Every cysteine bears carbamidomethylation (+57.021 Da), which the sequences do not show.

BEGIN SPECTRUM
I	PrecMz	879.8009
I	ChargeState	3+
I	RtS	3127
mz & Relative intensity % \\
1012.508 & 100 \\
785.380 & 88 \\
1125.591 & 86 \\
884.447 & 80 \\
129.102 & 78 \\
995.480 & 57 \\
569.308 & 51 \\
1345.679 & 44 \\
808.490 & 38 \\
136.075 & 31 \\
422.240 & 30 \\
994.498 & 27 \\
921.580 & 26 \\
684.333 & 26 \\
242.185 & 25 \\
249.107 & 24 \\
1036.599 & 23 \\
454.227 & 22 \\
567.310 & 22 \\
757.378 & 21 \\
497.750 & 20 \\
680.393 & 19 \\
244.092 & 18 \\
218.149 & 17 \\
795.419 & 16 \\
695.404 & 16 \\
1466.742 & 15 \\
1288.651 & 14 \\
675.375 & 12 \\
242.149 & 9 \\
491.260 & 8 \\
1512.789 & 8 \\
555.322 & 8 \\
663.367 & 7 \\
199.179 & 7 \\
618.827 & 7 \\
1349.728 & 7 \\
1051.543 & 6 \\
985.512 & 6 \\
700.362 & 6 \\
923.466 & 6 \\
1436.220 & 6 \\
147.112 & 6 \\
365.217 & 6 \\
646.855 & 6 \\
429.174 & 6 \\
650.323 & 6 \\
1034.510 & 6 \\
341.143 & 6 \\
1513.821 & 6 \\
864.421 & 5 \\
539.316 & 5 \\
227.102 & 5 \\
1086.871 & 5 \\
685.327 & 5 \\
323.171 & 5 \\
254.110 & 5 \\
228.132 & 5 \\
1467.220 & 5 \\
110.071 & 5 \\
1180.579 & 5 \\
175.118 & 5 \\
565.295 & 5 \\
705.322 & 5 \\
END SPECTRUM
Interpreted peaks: 147.112 -> y1 +K | 218.149 -> y2 +A | 365.217 -> y3 +F | 422.240 -> y4 +G | 569.308 -> y5 +F | 684.333 -> y6 +D | 785.380 -> y7 +T | 884.447 -> y8 +V | 1012.508 -> y9 +Q | 1125.591 -> y10 +I | 1288.651 -> y11 +Y | 1345.679 -> y12 +G | 242.185 -> b2 +LK | 695.404 -> b6 | 808.490 -> b7 +L | 921.580 -> b8 +I | 1036.599 -> b9 +D | 646.855 -> b11++ +QQ | 1349.728 -> b12 +G | 675.375 -> b12++ | 1512.789 -> b13 +Y | 129.102 -> y1-H2O | 994.498 -> y9-H2O | 995.480 -> y9-NH3 | 497.750 -> y9-H2O++ | 565.295 -> b5-NH3 | 227.102 -> int PE | 228.132 -> int NL | 242.149 -> int IQ | 244.092 -> int EN | 341.143 -> int PEN | 429.174 -> int DQQG | 454.227 -> int PENL | 567.310 -> int PENLL | 680.393 -> int PENLLI | 136.075 -> immonium Y
Assignment: LKPENLLIDQQGYIQVTDFGFAK
Probability: 50%
Other possibilities: LKPENLLIDQQGYLQVTDFGFAK (50%)
Mass alone cannot separate the I and L versions.

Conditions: Organism: Homo sapiens. MS/MS fragmentation: HCD.